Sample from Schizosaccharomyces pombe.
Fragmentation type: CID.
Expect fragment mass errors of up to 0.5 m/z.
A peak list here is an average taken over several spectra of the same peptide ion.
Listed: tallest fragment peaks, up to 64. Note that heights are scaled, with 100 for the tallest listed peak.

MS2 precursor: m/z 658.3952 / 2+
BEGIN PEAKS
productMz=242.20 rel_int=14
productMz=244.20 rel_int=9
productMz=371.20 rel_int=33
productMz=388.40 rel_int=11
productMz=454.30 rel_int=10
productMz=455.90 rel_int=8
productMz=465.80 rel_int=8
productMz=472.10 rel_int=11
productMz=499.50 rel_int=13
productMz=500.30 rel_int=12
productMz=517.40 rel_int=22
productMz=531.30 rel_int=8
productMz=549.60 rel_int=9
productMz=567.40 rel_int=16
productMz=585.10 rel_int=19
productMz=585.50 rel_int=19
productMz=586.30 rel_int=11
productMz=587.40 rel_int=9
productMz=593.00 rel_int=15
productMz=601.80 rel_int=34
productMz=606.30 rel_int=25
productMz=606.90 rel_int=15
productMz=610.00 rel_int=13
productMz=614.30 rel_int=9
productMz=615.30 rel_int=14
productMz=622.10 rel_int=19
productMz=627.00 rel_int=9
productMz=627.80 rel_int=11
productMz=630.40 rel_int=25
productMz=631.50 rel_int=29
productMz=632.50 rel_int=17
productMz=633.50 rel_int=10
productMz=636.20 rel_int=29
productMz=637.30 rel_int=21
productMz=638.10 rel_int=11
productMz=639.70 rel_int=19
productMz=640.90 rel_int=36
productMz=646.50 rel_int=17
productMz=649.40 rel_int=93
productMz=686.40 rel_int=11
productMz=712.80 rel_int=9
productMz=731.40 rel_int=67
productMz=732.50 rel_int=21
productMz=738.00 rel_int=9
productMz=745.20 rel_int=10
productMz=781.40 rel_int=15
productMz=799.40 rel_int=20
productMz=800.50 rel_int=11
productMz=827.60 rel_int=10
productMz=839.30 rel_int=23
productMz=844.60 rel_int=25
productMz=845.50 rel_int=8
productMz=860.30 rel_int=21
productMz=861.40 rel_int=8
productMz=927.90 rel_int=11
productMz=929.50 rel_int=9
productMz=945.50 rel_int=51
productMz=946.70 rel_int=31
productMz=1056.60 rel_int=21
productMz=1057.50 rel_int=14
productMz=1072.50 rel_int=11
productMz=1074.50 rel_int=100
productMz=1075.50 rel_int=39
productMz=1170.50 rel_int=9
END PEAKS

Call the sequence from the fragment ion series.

Given a precursor m/z of 658.3952 and a charge of 2+, the neutral mass equals 1314.776 Da.

y series (read from the C-terminus; start 19.018, water plus a proton):
y 388.40: +369.38 = an open gap
y 517.40: +129.00 = E
y 630.40: +113.00 = L/I
y 731.40: +101.00 = T
y 844.60: +113.20 = L/I
y 945.50: +100.90 = T
y 1074.50: +129.00 = E
From the last y ion to the whole peptide (MH+): 241.28 = possibly K/Q + L/I

From a start of one proton (1.007), the b ions read from the N-terminal end:
b2 242.20: +241.19 = possibly K/Q + L/I
b3 371.20: +129.00 = E
b4 472.10: +100.90 = T
b6 686.40: +214.30 = possibly D + V, or L/I + T
b7 799.40: +113.00 = L/I
b9 1056.60: +257.20 = possibly A + W, or E + K/Q, or R + T
Last b -> MH+ - H2O (whole peptide): 241.17 = possibly K/Q + L/I

Joining the ladders at b 1056.60 and y 388.40: 128.21 = K/Q

What the steps support is [241.19 Da]ETLTLE(K/Q)[241.17 Da]; they leave the rest open. Read L as L or I.

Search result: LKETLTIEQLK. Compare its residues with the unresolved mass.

Gap 241.19 -> LK (241.179)
Gap 241.17 -> LK (241.179)
Total: 1314.776 Da calculated, 1314.776 Da from the precursor.

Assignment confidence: 99%
Annotation:
- y3, 388.40
- y4, 517.40
- y5, 630.40
- y6, 731.40
- y7, 844.60
- y8, 945.50
- y9, 1074.50
- y10 2+, 601.80
- b2, 242.20
- b3, 371.20
- b4, 472.10
- b6, 686.40
- b7, 799.40
- b9, 1056.60
- b4-H2O, 454.30
- b5-H2O, 567.40
- b7-H2O, 781.40
- b8-H2O 2+, 455.90
- b5 or b10 2+, 585.50
- p-H2O 2+, 649.40
- y6 13C, 732.50
- b7 13C, 800.50
- y7 13C, 845.50
- b9 13C, 1057.50
- y9 13C, 1075.50